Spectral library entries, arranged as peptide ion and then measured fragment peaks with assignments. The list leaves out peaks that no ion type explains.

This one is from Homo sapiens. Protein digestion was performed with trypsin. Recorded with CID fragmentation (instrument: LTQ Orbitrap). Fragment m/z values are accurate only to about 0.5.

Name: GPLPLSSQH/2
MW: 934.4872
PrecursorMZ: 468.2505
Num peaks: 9
155.12 11 b2+
268.12 22 b3+
365.27 12 b4+
371.09 5 y3+
391.28 6 y7++
459.11 36 precursor-H2O++
571.29 6 y5+
668.51 100 y6+
669.49 9 y6+ 13C
Confidence: very high